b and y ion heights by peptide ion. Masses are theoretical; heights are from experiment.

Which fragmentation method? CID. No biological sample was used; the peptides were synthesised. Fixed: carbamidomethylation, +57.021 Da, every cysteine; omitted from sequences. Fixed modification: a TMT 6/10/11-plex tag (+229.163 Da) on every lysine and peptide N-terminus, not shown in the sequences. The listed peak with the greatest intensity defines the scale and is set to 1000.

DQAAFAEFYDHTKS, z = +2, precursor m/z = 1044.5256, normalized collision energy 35
345.197 [138] b1+; 463.308 [103] y2+; 473.256 [103] b2+; 544.293 [241] b3+;
564.355 [138] y3+; 615.330 [276] b4+; 628.311 [1000] y8++; 701.414 [724] y4+;
762.398 [241] b5+; 808.401 [103] y12++; 816.441 [138] y5+; 833.435 [172] b6+;
872.431 [69] y13++; 962.478 [414] b7+; 979.505 [138] y6+; 992.004 [276] b13++;
1109.547 [138] b8+; 1126.573 [172] y7+; 1255.616 [103] y8+; 1272.610 [207] b9+;
1326.653 [276] y9+; 1387.637 [655] b10+; 1473.721 [138] y10+; 1524.696 [69] b11+;
1544.758 [103] y11+; 1615.795 [34] y12+; 1625.743 [34] b12+; 1743.854 [34] y13+

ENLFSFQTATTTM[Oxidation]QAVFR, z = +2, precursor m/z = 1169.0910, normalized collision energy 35
473.256 [500] b2+; 586.340 [1000] b3+; 733.408 [1000] b4+; 820.440 [1000] b5+;
967.509 [1000] b6+; 1070.530 [1000] y9+; 1095.567 [1000] b7+; 1141.567 [1000] y10+;
1267.652 [500] b9+; 1604.774 [1000] y14+

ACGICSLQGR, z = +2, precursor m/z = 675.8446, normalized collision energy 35
232.140 [40] y2+; 301.207 [360] b1+; 360.199 [107] y3+; 360.677 [53] y6++;
417.219 [27] y7++; 461.238 [333] b2+; 473.283 [147] y4+; 518.259 [520] b3+;
525.745 [53] y9++; 560.315 [293] y5+; 631.344 [1000] b4+; 720.346 [547] y6+;
791.374 [586] b5+; 833.430 [173] y7+; 878.406 [680] b6+; 890.451 [600] y8+;
991.490 [560] b7+; 1050.482 [920] y9+; 1119.549 [387] b8+; 1176.570 [427] b9+

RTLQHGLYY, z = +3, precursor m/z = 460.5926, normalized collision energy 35
182.081 [170] y1+; 326.658 [10] y5++; 345.145 [190] y2+; 364.734 [20] b4++;
386.271 [30] b1+; 390.687 [290] y6++; 433.264 [100] b5++; 447.229 [170] y7++;
518.317 [1000] b7++; 599.848 [790] b8++; 600.403 [580] b3+; 652.309 [50] y5+;
780.367 [70] y6+

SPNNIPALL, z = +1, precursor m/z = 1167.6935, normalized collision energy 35
413.276 [20] y4+; 528.298 [30] b3+; 642.341 [360] b4+; 754.446 [20] y7+;
755.425 [1000] b5+; 851.499 [120] y8+; 852.478 [30] b6+; 923.515 [280] b7+;
1036.599 [450] b8+

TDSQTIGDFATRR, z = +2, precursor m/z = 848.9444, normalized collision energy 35
331.220 [30] y2+; 432.268 [10] y3+; 446.245 [440] b2+; 533.277 [30] b3+;
626.326 [650] y11++; 650.373 [610] y5+; 661.335 [60] b4+; 683.838 [30] y12++;
761.889 [250] b12++; 762.383 [200] b5+; 765.400 [10] y6+; 822.422 [80] y7+;
875.467 [70] b6+; 932.489 [50] b7+; 935.506 [10] y8+; 1036.553 [20] y9+;
1047.516 [1000] b8+; 1194.584 [30] b9+; 1251.644 [210] y11+; 1265.621 [30] b10+;
1366.671 [20] y12+; 1522.770 [240] b12+

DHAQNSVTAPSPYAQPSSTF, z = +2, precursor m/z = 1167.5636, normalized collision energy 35
345.197 [20] b1+; 482.256 [60] b2+; 538.251 [700] y5+; 553.293 [40] b3+;
625.820 [60] b10++; 666.309 [120] y6+; 669.336 [70] b11++; 681.352 [60] b4+;
717.862 [10] b12++; 737.346 [80] y7+; 795.395 [130] b5+; 799.394 [60] b13++;
834.913 [150] b14++; 882.427 [160] b6+; 898.942 [840] b15++; 900.410 [30] y8+;
947.468 [50] b16++; 981.495 [700] b7+; 990.984 [90] b17++; 997.463 [620] y9+;
1034.500 [80] b18++; 1082.543 [520] b8+; 1084.495 [160] y10+; 1181.547 [660] y11+;
1250.633 [50] b10+; 1252.584 [460] y12+; 1337.665 [500] b11+; 1353.632 [250] y13+;
1434.718 [10] b12+; 1452.701 [60] y14+; 1539.733 [30] y15+; 1597.781 [290] b13+;
1653.776 [20] y16+; 1668.818 [390] b14+; 1781.834 [20] y17+; 1796.876 [1000] b15+;
1852.871 [10] y18+; 1989.930 [30] y19+

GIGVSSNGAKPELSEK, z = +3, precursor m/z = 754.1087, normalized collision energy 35
287.192 [80] b1+; 376.276 [200] y1+; 400.276 [70] b2+; 457.297 [100] b3+;
466.269 [10] y6++; 505.318 [70] y2+; 556.366 [140] b4+; 592.350 [130] y3+;
643.398 [140] b5+; 644.897 [130] y7++; 665.398 [1000] b10++; 680.416 [70] y8++;
705.434 [490] y4+; 708.927 [190] y9++; 713.925 [70] b11++; 730.430 [40] b6+;
765.948 [50] y10++; 778.446 [260] b12++; 809.464 [50] y11++; 834.477 [100] y5+;
844.473 [120] b7+; 852.980 [220] y12++; 878.504 [50] b14++; 901.494 [60] b8+;
902.514 [70] y13++; 931.025 [230] y14++; 931.530 [910] y6+; 943.025 [180] b15++;
972.531 [100] b9+; 987.567 [90] y15++; 1288.788 [20] y7+; 1329.789 [30] b10+

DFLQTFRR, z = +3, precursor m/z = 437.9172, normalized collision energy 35
175.119 [190] y1+; 239.648 [20] y3++; 290.172 [60] y4++; 331.220 [30] y2+;
345.197 [690] b1+; 354.201 [70] y5++; 410.743 [80] y6++; 478.288 [70] y3+;
484.277 [1000] y7++; 492.266 [610] b2+; 569.316 [300] b7++; 579.336 [340] y4+;
605.350 [330] b3+; 707.395 [20] y5+; 733.408 [80] b4+; 834.456 [20] b5+;
981.524 [20] b6+

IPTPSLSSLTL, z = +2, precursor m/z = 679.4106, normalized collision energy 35
233.150 [333] y2+; 343.254 [800] b1+; 433.266 [67] y4+; 520.298 [267] y5+;
541.355 [733] b3+; 633.382 [133] y6+; 725.440 [200] b5+; 817.467 [533] y8+;
838.524 [400] b6+; 925.556 [267] b7+; 1012.588 [200] b8+; 1015.567 [1000] y10+;
1125.672 [933] b9+

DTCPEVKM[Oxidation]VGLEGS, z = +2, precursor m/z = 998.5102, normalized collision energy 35
345.197 [174] b1+; 446.245 [87] b2+; 606.275 [304] b3+; 644.852 [348] b7++;
708.323 [43] y7+; 718.370 [261] b8++; 767.904 [261] b9++; 796.415 [261] b10++;
832.371 [348] b5+; 852.957 [261] b11++; 917.478 [1000] b12++; 931.439 [304] b6+;
945.989 [348] b13++; 1065.581 [130] y8+; 1164.650 [130] y9+; 1288.697 [130] b7+;
1390.745 [217] y11+; 1550.776 [43] y12+; 1651.823 [87] y13+

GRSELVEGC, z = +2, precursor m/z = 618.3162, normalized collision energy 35
179.048 [50] y1+; 236.070 [90] y2+; 330.187 [150] b4++; 365.113 [20] y3+;
386.729 [110] b5++; 436.264 [170] b6++; 443.293 [30] b2+; 464.181 [20] y4+;
500.785 [1000] b7++; 529.296 [260] b8++; 530.325 [90] b3+; 577.265 [40] y5+;
659.367 [60] b4+; 772.451 [70] b5+; 871.520 [120] b6+; 1000.562 [110] b7+;
1057.584 [70] b8+